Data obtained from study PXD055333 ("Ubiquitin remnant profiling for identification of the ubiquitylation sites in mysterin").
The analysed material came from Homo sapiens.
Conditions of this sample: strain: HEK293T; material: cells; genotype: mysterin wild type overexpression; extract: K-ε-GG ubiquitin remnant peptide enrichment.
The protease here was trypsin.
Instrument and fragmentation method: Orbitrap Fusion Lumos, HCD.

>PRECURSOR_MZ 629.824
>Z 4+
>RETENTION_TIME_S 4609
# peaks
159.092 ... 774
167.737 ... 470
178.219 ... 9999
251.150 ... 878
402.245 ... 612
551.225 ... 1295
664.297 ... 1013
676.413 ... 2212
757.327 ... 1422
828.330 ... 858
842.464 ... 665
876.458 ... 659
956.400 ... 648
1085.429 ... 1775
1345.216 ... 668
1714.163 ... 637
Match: LHQLLALTLWK(gg)EQNYC(cam)ESR
Confidence: probable, 90%
Explained intensity: 37% | Bond coverage: 6 of 18 | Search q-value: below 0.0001 | Order not shown by the fragments: L1-H2, Q3-A6, L7-L9, W10-K11, E12-Q13, N14-Y15, C16-R19
Identified fragments: y4 551.225, y6 828.330, y8 1085.429, y10^2 757.327, b2 251.150, b6 676.413, imm. W 159.092